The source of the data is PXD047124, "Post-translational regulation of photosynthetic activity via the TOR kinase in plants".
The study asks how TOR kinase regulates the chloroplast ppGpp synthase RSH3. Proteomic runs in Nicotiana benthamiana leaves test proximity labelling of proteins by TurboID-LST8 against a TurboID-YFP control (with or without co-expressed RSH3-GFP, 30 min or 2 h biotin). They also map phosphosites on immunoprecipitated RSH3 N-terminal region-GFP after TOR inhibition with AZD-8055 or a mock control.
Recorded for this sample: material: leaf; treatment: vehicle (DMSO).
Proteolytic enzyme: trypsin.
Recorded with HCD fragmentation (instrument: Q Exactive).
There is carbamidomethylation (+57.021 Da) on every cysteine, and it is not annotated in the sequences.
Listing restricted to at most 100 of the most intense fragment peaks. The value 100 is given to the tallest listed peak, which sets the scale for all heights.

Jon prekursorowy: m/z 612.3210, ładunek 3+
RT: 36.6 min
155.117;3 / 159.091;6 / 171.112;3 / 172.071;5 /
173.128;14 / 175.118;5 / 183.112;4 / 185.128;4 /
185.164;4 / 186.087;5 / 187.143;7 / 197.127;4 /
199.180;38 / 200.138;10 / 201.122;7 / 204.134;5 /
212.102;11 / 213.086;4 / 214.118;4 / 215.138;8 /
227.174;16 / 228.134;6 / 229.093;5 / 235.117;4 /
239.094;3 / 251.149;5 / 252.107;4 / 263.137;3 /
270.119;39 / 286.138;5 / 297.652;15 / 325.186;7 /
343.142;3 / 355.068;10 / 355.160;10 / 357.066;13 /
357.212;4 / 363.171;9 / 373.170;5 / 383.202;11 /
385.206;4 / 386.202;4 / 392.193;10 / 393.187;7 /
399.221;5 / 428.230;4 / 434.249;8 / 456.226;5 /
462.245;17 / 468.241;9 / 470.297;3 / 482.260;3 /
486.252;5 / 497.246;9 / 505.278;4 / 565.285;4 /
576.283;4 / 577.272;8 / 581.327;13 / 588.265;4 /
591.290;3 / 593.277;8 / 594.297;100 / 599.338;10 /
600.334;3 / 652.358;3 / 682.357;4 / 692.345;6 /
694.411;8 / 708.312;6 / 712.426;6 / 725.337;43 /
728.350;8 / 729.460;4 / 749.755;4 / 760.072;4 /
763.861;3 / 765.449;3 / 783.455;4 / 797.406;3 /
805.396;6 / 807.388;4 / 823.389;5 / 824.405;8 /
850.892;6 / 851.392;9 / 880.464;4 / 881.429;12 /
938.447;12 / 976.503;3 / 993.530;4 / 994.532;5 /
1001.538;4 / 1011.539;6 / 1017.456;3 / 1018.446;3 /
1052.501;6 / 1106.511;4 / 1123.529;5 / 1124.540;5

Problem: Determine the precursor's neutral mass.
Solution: Evaluating 3 × (m/z − 1.00728) gives 1833.941 Da.

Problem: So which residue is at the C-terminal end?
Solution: Asparagine (N).

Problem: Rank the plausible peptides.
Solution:
1. LLGDVTIANGGVMPNIHN, probability 0.99

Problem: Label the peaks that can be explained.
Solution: {"171.112": "int. LG", "172.071": "int. NG", "173.128": "int. VT-CO", "183.112": "int. VT-H2O", "185.128": "int. IA", "186.087": "int. AN", "187.143": "int. TI-CO", "197.127": "int. TI-H2O", "199.180": "a2", "200.138": "int. NI-CO", "201.122": "int. VT", "212.102": "int. PN", "214.118": "int. GGV", "215.138": "int. TI", "227.174": "b2", "228.134": "int. NI", "229.093": "int. NGG", "251.149": "int. IH", "252.107": "y2-H2O", "270.119": "y2", "286.138": "int. LGD", "297.652": "y5²⁺", "325.186": "int. PNI", "343.142": "int. MPN", "363.171": "y6²⁺", "373.170": "int. GDVT", "383.202": "y3", "385.206": "int. LGDV", "399.221": "b4", "456.226": "int. MPNI", "462.245": "int. PNIH", "497.246": "y4", "577.272": "y5-NH3", "581.327": "b6-H2O", "594.297": "y5", "599.338": "b6", "694.411": "b7-H2O", "708.312": "y6-NH3", "712.426": "b7", "725.337": "y6", "765.449": "b8-H2O", "783.455": "b8", "824.405": "y7", "880.464": "b9-NH3", "881.429": "y8", "938.447": "y9", "993.530": "b11-H2O", "994.532": "b11-H2O iso1", "1011.539": "b11", "1052.501": "y10", "1106.511": "y11-NH3", "1123.529": "y11", "1124.540": "y11 iso1"}

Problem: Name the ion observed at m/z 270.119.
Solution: Assignment for m/z 270.119: y2, i.e. the last 2 residues (HN), charge 1+.

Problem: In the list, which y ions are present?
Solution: y2, y3, y4, y5, y6, y7, y8, y9, y10 and y11.